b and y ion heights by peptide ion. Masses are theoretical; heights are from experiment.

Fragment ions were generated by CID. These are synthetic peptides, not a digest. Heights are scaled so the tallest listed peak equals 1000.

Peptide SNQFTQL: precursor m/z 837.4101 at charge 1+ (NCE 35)
> 706.315	1000 "b6"
> 578.257	440 "b5"
> 477.209	300 "b4"
> 636.335	150 "y5"
> 508.277	130 "y4"
> 330.141	80 "b3"
> 361.208	60 "y3"
> 260.160	20 "y2"

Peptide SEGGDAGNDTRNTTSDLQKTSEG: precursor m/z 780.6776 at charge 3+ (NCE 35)
> 1062.475	1000 "y21^2"
> 912.422	340 "y17^2"
> 947.940	280 "y18^2"
> 769.376	210 "y14^2"
> 974.436	120 "b19^2"
> 1033.965	110 "y20^2"
> 1005.454	100 "y19^2"
> 1065.506	80 "y10"
> 762.399	70 "y7"
> 446.152	50 "b5"
> 638.263	50 "b13^2"
> 803.280	40 "b9"
> 904.328	40 "b10"
> 688.787	30 "b14^2"
> 732.303	30 "b15^2"
> 826.890	30 "y15^2"
> 883.911	30 "y16^2"
> 1024.959	30 "b20^2"
> 517.189	20 "b6"
> 574.210	20 "b7"
> 688.253	20 "b8"
> 846.359	20 "b17^2"
> 910.388	20 "b18^2"
> 1060.429	20 "b11"
> 393.162	10 "y4"
> 530.718	10 "b11^2"
> 587.740	10 "b12^2"
> 718.852	10 "y13^2"

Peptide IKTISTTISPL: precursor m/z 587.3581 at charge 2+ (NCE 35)
> 945.562	1000 "b9"
> 229.155	490 "y2"
> 521.811	360 "b10^2"
> 543.350	310 "b5"
> 858.529	310 "b8"
> 456.318	270 "b4"
> 530.816	200 "y10^2"
> 718.398	200 "y7"
> 316.187	190 "y3"
> 745.445	180 "b7"
> 932.530	170 "y9"
> 429.271	160 "y4"
> 530.318	160 "y5"
> 1042.614	130 "b10"
> 631.366	120 "y6"
> 644.398	120 "b6"
> 242.186	70 "b2"
> 343.234	60 "b3"
> 831.482	30 "y8"
> 1060.625	20 "y10"
> 473.284	10 "b9^2"

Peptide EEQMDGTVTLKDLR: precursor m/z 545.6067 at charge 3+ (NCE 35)
> 624.834	1000 "y11^2"
> 501.801	840 "y9^2"
> 559.314	750 "y10^2"
> 288.203	220 "y2"
> 688.864	220 "y12^2"
> 753.385	160 "y13^2"
> 373.232	100 "y6^2"
> 473.290	100 "y8^2"
> 674.308	100 "b12^2"
> 422.766	90 "y7^2"
> 844.525	50 "y7"
> 690.240	40 "b6"
> 175.119	30 "y1"
> 531.325	30 "y4"
> 259.092	20 "b2"
> 518.192	20 "b4"
> 633.218	20 "b5"
> 730.851	20 "b13^2"
> 745.457	20 "y6"
> 403.230	10 "y3"
> 644.409	10 "y5"

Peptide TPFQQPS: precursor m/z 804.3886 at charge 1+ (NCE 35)
> 602.293	1000 "b5"
> 474.235	140 "b4"
> 699.346	40 "b6"
> 331.161	30 "y3"
> 606.288	30 "y5"
> 346.176	20 "b3"
> 459.220	20 "y4"
> 703.341	20 "y6"

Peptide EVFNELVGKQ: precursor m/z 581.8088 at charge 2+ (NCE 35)
> 332.193	1000 "y3"
> 431.261	440 "y4"
> 1016.541	420 "b9"
> 831.425	370 "b7"
> 934.499	260 "y8"
> 544.345	250 "y5"
> 467.753	180 "y8^2"
> 787.431	150 "y7"
> 732.356	130 "b6"
> 275.171	90 "y2"
> 673.388	90 "y6"
> 888.446	70 "b8"
> 229.118	60 "b2"
> 508.774	50 "b9^2"
> 619.272	50 "b5"
> 517.287	40 "y9^2"
> 490.230	30 "b4"
> 376.187	20 "b3"
> 394.219	10 "y7^2"

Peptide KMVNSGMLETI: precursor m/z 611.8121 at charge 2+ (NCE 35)
> 546.265	1000 "b10^2"
> 990.475	180 "b9"
> 963.482	170 "y9"
> 233.150	90 "y2"
> 861.432	80 "b8"
> 748.348	70 "b7"
> 260.143	60 "b2"
> 1091.522	60 "b10"
> 359.211	50 "b3"
> 864.413	50 "y8"
> 362.192	30 "y3"
> 473.254	30 "b4"
> 475.276	30 "y4"
> 431.220	20 "b8^2"
> 750.370	20 "y7"
> 560.286	10 "b5"
> 663.338	10 "y6"

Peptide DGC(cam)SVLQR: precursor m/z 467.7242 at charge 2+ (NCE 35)
> 416.262	1000 "y3"
> 602.362	770 "y5"
> 333.086	420 "b3"
> 303.178	360 "y2"
> 381.700	330 "y6^2"
> 519.187	260 "b5"
> 515.330	230 "y4"
> 760.329	190 "b7"
> 175.119	170 "y1"
> 632.271	130 "b6"
> 420.118	80 "b4"
> 410.211	60 "y7^2"
> 762.393	40 "y6"
> 173.056	20 "b2"

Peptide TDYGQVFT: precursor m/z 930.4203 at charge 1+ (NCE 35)
> 664.294	1000 "b6"
> 811.362	990 "b7"
> 565.225	220 "b5"
> 714.346	140 "y6"
> 437.167	30 "b4"
> 366.202	20 "y3"
> 380.145	20 "b3"
> 551.282	20 "y5"
> 494.261	10 "y4"

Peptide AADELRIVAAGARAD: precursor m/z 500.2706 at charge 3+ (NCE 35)
> 489.242	1000 "y5"
> 631.316	790 "y7"
> 434.748	660 "b8^2"
> 470.267	600 "b9^2"
> 560.279	460 "y6"
> 678.865	330 "y13^2"
> 769.420	210 "b7"
> 316.162	170 "y7^2"
> 432.220	170 "y4"
> 505.785	160 "b10^2"
> 868.489	150 "b8"
> 534.296	130 "b11^2"
> 280.643	110 "y6^2"
> 556.830	110 "y11^2"
> 647.865	90 "b13^2"
> 385.214	80 "b7^2"
> 656.336	80 "b6"
> 683.383	80 "b14^2"
> 939.526	80 "b9"
> 365.696	60 "y8^2"
> 361.183	40 "y3"
> 621.352	40 "y12^2"
> 730.384	40 "y8"
> 258.108	30 "b3"
> 387.151	30 "b4"
> 569.814	30 "b12^2"
> 714.384	30 "y14^2"
> 245.124	20 "y5^2"
> 328.672	20 "b6^2"
> 422.238	20 "y9^2"
> 205.082	10 "y2"